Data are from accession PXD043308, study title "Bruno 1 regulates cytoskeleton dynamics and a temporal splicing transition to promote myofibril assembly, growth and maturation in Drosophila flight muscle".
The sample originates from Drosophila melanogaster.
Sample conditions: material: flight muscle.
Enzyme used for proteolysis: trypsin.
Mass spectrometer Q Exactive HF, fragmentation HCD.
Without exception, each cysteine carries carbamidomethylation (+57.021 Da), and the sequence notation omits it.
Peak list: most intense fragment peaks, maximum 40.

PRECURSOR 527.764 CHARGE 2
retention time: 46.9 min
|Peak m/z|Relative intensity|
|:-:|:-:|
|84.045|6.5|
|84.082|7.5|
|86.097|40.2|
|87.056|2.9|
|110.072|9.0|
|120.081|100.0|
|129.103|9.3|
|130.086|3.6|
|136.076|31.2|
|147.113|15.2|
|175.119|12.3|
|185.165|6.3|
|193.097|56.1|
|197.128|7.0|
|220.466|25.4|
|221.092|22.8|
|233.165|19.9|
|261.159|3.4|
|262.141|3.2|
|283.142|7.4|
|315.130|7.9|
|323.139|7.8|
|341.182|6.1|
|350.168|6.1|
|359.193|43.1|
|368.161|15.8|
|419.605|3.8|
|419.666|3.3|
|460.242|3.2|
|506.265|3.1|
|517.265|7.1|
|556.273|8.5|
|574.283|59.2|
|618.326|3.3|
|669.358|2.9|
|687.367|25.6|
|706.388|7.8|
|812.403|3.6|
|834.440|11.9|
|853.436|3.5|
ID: GYFLGGTPDK
Certainty: very high, 99%
Chemical formula: C49H71N11O15
Cleavages seen: 8 of 9
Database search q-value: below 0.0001
Protein: Protein singed (sn, Q24524)
Organism: Drosophila melanogaster
Measured neutral mass: 1053.513 Da
Peak labels:
m/z 147.113: y1+
m/z 262.141: y2+
m/z 359.193: y3+
m/z 460.242: y4+
m/z 517.265: y5+
m/z 574.283: y6+
m/z 687.367: y7+
m/z 834.440: y8+
m/z 221.092: b2+
m/z 368.161: b3+
m/z 129.103: y1-H2O+
m/z 130.086: y1-NH3+
m/z 341.182: y3-H2O+
m/z 556.273: y6-H2O+
m/z 669.358: y7-H2O+
m/z 193.097: a2+
m/z 233.165: int(FL-CO)
m/z 261.159: int(FL)
m/z 84.082: imm(K-NH3)
m/z 86.097: imm(L/I)
m/z 120.081: imm(F)
m/z 136.076: imm(Y)